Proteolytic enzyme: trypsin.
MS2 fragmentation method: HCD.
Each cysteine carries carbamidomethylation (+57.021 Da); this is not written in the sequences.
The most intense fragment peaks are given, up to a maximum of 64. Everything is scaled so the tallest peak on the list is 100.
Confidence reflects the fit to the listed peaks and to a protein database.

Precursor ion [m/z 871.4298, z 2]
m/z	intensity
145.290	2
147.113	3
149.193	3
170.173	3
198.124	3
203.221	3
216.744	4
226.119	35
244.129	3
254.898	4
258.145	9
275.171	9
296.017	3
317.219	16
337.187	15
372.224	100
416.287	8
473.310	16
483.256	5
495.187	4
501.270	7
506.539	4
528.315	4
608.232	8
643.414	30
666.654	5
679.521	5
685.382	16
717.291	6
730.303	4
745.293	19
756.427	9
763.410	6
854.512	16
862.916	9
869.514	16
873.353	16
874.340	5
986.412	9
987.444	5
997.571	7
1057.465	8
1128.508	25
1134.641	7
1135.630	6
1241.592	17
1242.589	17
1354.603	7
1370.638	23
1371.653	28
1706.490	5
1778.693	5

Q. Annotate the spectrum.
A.
147.113 y1
275.171 y2
372.224 y3
501.270 y4
685.382 y6
756.427 y7
869.514 y8
997.571 y9
1134.641 y10
608.232 b5
745.293 b6
873.353 b7
1057.465 b9
1128.508 b10
1241.592 b11
1370.638 b12
258.145 y2-NH3
483.256 y4-H2O
862.916 precursor-NH3++
198.124 PQ-CO internal
226.119 PQ internal
1242.589 b11 M+1

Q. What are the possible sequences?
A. YSDNQHQLAALEPQK
Confidence in the match: near certain
Could also be: none

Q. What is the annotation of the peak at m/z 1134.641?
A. At m/z 1134.641 the ion is y10, which denotes the last 10 residues (HQLAALEPQK), charge 1+.

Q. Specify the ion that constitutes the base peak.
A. Identity of m/z 372.224: y3 - the last 3 residues (PQK), charge 1+.

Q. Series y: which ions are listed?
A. y1, y2, y3, y4, y6, y7, y8, y9 and y10.

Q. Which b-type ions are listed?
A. b5, b6, b7, b9, b10, b11 and b12.